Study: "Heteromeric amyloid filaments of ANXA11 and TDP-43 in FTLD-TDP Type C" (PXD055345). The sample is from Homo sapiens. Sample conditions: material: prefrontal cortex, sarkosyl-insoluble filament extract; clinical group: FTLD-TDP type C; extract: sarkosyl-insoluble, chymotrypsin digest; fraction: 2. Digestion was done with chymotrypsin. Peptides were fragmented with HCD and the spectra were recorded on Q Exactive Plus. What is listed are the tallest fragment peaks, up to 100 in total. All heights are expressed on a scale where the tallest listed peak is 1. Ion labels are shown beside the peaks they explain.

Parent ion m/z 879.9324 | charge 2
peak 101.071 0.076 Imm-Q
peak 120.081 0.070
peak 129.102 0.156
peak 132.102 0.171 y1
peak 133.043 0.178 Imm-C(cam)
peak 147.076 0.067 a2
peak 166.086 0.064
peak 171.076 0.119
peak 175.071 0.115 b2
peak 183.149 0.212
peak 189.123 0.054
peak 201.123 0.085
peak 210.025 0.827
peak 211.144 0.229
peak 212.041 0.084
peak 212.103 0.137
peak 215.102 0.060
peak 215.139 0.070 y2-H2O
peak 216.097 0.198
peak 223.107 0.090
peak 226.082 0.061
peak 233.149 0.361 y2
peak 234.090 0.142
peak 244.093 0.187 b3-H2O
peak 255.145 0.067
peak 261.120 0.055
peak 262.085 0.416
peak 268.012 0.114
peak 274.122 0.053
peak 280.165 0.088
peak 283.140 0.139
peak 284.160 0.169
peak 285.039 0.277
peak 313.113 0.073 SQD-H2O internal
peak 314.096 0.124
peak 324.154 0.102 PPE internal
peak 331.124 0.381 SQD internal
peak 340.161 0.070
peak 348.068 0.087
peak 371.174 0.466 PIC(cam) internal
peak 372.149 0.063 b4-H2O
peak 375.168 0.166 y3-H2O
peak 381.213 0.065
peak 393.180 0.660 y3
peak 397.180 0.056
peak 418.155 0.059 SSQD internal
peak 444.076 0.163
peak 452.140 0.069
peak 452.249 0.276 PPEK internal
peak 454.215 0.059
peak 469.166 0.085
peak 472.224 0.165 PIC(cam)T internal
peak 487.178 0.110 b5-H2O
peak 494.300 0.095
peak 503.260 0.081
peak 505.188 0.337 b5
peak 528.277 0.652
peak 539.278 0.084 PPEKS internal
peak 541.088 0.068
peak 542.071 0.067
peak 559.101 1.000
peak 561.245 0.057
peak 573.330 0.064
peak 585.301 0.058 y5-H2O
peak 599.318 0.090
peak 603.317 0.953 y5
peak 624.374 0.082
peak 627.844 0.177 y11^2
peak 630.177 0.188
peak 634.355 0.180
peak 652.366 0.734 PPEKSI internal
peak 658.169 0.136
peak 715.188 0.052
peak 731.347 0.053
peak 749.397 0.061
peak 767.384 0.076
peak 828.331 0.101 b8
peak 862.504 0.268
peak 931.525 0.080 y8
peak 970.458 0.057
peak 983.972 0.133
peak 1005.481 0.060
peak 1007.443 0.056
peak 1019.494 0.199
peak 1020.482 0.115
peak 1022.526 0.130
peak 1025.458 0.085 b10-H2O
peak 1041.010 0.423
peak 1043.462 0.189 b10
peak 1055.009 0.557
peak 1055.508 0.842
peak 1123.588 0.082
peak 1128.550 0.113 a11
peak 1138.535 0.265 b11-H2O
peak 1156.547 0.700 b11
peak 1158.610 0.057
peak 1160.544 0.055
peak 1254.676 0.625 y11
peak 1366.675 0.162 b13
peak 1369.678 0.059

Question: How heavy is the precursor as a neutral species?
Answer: Result 1757.850 Da; calc: (m/z − 1.00728) × 2.

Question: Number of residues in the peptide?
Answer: Its length is 16 residues.

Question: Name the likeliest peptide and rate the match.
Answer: SSSQDPPEKSIPIC(cam)TL
Certainty: 99%

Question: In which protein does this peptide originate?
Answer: Ubiquitin-like modifier-activating enzyme 1 (UBA1, P22314), residues 619 to 634.